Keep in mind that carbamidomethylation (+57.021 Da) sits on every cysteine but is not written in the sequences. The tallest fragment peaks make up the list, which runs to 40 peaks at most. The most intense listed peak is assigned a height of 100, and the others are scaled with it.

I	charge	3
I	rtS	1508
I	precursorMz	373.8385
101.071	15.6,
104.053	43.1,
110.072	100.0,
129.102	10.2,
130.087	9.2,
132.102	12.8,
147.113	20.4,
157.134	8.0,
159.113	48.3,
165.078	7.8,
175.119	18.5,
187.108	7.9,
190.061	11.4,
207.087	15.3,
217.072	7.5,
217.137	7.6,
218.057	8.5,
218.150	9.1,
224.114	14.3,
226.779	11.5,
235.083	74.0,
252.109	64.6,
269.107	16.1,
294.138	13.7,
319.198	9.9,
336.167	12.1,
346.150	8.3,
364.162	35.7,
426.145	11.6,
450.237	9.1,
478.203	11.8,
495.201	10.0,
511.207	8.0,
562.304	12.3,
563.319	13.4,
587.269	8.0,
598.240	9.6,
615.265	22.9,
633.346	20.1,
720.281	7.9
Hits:
- NHPEHMQNL, good, 95%
Elemental formula: C46H70N16O15S
Error: +0.8 ppm
Explained intensity: 59%
Bonds covered: 4 of 8
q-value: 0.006
Protein match: Isoform GPDH-1 of Glycerol-3-phosphate dehydrogenase [NAD(+)], cytoplasmic (Gpdh1, P13706-2)
Protein's organism: Drosophila melanogaster
Residues the ladder does not order: N1-H2, P3-E4, M6-N8
Peak identities:
immonium Q 101.07
immonium M 104.05
immonium H 110.07
y1 132.10
a2 224.11
b2-NH3 235.08
b2 252.11
int HM 269.11
int HPE-H2O 346.15
int HPE 364.16
b4 478.20
int PEHM 495.20
int HMQN 511.21
a5 587.27
b5-NH3 598.24
b5 615.27

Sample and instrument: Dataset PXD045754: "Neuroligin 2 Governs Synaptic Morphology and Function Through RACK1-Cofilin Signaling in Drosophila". The sample under study is from Drosophila melanogaster. Sample conditions: extract: affinity pull-down. The protease used was trypsin. Note that the data were acquired on Q Exactive with HCD fragmentation.